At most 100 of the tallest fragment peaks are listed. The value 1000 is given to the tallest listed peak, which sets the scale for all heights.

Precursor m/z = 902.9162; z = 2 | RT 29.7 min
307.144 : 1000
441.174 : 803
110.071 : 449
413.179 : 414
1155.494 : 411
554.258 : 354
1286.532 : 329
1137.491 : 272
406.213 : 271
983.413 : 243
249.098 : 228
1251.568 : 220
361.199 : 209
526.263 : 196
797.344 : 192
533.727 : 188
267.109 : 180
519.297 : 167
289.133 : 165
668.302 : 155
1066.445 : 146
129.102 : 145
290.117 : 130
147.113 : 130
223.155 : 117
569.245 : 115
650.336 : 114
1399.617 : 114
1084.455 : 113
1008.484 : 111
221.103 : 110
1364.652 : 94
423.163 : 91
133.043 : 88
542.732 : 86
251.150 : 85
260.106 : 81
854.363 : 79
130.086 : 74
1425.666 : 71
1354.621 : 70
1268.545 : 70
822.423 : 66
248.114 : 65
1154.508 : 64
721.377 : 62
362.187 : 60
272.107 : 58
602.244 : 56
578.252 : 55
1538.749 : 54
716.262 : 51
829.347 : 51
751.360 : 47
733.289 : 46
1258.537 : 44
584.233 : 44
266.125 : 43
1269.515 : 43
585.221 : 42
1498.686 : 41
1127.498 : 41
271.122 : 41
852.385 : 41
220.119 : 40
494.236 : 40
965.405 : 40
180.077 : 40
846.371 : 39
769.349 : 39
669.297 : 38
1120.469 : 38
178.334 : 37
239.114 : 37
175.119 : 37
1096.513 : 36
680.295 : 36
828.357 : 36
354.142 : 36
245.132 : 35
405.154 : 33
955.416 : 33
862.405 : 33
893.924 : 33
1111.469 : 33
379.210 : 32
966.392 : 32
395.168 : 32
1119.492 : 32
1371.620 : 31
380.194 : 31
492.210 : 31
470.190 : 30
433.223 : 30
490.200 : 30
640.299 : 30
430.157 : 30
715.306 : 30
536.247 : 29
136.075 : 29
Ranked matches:
- SSEHINEGETAMLVC(+57.02)K - 0.99
Mods: carbamidomethylation on C15
Calculated monoisotopic mass: 1803.8131 Da
Error: +2.6 ppm
Intensity explained: 81%
Backbone bonds with an ion: 13 of 15
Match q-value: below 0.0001
Species: Homo sapiens
Residues the ladder does not order: S1-E3
Ion assignments: H immonium = 110.071, y1-18 = 129.102, y1-17 = 130.086, C(cam) immonium = 133.043, y1 = 147.113, int(HI-28) = 223.155, int(EH-28) = 239.114, int(ML) = 245.132, int(EH-18) = 249.098, int(HI) = 251.150, int(VC(+57.02)) = 260.106, int(EH) = 267.109, y2-18 = 289.133, y2-17 = 290.117, y2 = 307.144, int(SEH) = 354.142, int(EHI) = 380.194, y3 = 406.213, a4 = 413.179, b4-18 = 423.163, int(NEGE) = 430.157, b4 = 441.174, b9^2 = 492.210, int(EHIN) = 494.236, y4 = 519.297, a5 = 526.263, b10-18^2 = 533.727, b5-18 = 536.247, b10^2 = 542.732, b5 = 554.258, b11-18^2 = 569.245, b11^2 = 578.252, y5 = 650.336, b6 = 668.302, y6 = 721.377, y13^2 = 751.360, a7 = 769.349, b7 = 797.344, y7 = 822.423, b8 = 854.363, a9 = 955.416, b9-18 = 965.405, b9 = 983.413, y9 = 1008.484, b10-18 = 1066.445, b10 = 1084.455, a11 = 1127.498, b11-18 = 1137.491, b11 = 1155.494, y11 = 1251.568, a12 = 1258.537, b12-17 = 1269.515, b12 = 1286.532, y12 = 1364.652, a13 = 1371.620, b13 = 1399.617, b14 = 1498.686

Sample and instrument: Sample from Homo sapiens. Digestion protease: trypsin. Spectra were recorded on Orbitrap Fusion Lumos using HCD fragmentation.